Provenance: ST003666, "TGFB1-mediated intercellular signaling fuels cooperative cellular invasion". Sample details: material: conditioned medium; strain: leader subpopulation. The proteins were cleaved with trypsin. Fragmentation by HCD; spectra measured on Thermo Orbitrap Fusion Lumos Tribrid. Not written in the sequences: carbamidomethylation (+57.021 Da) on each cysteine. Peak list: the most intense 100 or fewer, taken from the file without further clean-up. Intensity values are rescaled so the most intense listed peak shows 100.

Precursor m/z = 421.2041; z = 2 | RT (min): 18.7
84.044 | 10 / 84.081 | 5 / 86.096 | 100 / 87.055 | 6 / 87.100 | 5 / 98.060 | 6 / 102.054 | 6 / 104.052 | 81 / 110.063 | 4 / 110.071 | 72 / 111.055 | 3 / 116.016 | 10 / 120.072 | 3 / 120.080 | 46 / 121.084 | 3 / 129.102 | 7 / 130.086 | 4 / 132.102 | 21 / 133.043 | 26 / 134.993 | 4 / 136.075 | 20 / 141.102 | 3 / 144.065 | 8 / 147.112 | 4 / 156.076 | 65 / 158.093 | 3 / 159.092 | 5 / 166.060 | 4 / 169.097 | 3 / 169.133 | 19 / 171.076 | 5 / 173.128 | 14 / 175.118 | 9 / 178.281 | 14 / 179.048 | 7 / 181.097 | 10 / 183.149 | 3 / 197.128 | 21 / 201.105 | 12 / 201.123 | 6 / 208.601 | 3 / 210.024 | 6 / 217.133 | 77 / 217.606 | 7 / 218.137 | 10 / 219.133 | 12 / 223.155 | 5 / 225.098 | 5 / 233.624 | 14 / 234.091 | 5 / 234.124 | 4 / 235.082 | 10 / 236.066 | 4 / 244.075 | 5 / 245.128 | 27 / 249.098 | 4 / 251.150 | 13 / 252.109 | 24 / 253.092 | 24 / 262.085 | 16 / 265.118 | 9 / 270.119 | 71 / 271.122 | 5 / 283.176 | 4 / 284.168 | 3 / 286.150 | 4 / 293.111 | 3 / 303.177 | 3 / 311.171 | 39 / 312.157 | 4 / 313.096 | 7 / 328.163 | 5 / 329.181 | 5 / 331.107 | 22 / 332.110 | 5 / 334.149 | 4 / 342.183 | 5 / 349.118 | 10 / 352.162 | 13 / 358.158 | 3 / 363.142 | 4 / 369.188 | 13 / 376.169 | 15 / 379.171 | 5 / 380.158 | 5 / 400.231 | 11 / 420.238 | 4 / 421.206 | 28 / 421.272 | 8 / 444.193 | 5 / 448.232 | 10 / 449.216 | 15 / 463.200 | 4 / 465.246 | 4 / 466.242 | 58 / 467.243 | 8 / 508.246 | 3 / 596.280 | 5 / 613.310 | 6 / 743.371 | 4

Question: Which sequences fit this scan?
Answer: {"MPFPVNH": 0.95}

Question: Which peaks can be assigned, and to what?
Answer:
y1	156.076
y2	270.119
y3	369.188
y4	466.242
y4 2+	233.624
y5	613.310
b3	376.169
y2-H2O	252.109
y2-NH3	253.092
y3-NH3	352.162
y4-H2O	448.232
y4-NH3	449.216
y5-NH3	596.280
b3-H2O	358.158
a2	201.105
p 2+	421.206
internal PVN	311.171
internal PFP	342.183
imm. N	87.055
imm. M	104.052
imm. H	110.071
imm. F	120.080
imm. F M+1	121.084
y4 2+ M+1	234.124
y2 M+1	271.122
y4 M+1	467.243

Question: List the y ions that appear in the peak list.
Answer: y1, y2, y3, y4 and y5.

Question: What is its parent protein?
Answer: Ubiquitin carboxyl-terminal hydrolase isozyme L1 (UCHL1, P09936), residues 179 to 185.